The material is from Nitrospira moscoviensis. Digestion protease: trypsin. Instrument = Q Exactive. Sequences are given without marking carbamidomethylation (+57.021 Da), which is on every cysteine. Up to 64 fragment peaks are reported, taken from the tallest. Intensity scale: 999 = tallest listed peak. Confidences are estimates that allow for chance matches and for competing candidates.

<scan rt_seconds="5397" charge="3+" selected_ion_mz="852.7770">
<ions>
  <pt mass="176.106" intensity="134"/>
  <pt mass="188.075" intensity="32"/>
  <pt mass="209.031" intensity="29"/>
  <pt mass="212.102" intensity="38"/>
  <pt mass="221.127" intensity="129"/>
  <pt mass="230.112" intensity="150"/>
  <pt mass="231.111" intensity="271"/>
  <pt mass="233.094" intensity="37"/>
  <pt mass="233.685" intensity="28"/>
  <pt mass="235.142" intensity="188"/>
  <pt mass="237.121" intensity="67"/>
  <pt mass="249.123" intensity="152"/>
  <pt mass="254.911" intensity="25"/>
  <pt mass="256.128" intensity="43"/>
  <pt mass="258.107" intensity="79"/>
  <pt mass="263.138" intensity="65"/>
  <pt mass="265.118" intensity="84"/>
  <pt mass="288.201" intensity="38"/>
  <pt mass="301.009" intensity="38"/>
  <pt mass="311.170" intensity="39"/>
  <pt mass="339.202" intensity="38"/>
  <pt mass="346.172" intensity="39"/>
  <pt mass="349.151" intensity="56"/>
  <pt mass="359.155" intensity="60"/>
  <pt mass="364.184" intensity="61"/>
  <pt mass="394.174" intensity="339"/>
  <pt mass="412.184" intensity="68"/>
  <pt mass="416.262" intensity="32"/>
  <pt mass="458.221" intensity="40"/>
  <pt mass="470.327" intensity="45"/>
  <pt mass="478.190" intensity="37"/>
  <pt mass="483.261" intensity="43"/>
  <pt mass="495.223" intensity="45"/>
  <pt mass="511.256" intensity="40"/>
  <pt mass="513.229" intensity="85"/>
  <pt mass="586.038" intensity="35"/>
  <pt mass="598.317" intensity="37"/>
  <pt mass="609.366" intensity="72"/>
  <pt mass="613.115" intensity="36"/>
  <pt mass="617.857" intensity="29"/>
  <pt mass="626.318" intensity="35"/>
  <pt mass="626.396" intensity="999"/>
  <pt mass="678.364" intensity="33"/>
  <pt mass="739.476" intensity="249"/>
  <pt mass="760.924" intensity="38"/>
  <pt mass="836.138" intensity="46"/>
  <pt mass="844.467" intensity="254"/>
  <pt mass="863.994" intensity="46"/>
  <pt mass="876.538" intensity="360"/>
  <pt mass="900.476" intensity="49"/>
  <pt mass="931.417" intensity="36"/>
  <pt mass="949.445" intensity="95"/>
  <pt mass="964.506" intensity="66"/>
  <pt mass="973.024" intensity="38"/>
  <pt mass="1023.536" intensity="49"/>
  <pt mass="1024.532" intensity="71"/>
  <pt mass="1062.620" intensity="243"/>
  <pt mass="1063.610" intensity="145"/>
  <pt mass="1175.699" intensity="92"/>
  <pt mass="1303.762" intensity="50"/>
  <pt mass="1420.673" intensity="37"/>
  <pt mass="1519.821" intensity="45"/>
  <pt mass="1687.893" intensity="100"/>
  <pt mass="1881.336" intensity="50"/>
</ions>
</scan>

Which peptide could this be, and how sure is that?
FTYVTQEPASEQLWHIPIQIR
Confidence in the match: very strong

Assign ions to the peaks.
212.102	int(TQ-H2O)
221.127	a2+
230.112	int(TQ)
231.111	b2-H2O+
235.142	int(YV-CO)
237.121	int(TY-CO)
249.123	b2+
256.128	int(PAS)
258.107	int(QE)
263.138	int(YV)
265.118	int(TY)
288.201	y2+
339.202	int(PIQ)
346.172	int(TYV-H2O)
359.155	int(TQE)
364.184	int(TYV)
394.174	b3-H2O+
412.184	b3+
416.262	y3+
458.221	int(VTQE)
483.261	a4+
511.256	b4+
513.229	int(PASEQ)
609.366	y5-NH3+
626.396	y5+
739.476	y6+
844.467	y14++
876.538	y7+
900.476	y15-NH3++
949.445	b8-NH3+
964.506	y16-NH3++
973.024	y16++
1023.536	y17++
1062.620	y8+
1175.699	y9+
1303.762	y10+
1519.821	y12+

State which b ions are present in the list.
b2, b3 and b4.

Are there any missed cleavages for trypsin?
No, none.